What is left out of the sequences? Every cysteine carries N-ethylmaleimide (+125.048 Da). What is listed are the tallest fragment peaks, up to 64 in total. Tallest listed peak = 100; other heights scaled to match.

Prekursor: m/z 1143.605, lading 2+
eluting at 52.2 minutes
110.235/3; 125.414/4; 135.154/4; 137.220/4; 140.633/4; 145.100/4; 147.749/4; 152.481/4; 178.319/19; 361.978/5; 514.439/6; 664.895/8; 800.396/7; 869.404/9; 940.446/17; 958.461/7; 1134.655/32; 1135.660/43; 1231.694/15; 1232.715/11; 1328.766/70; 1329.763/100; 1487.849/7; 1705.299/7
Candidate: SAATAQAQASAPPPPPPVAAAVTSK
Reliability: 0.60
Other contenders: other (0.40)
Measured neutral mass: 2285.195 Da
Ions assigned:
1134.655 y12
1231.694 y13
1328.766 y14
664.895 y14²⁺
800.396 b9
958.461 b11
869.404 b10-H2O
940.446 b11-H2O
1135.660 y12+i
1329.763 y14+i

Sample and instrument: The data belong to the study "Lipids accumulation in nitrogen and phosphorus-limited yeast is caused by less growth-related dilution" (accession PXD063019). Organisms in this study: Yarrowia lipolytica and Rhodotorula toruloides. The sample: strain: IFO0880; material: cells; method: label-free data-dependent acquisition, Orbitrap Fusion Lumos. Proteolytic enzyme: trypsin. The spectra were recorded with HCD fragmentation.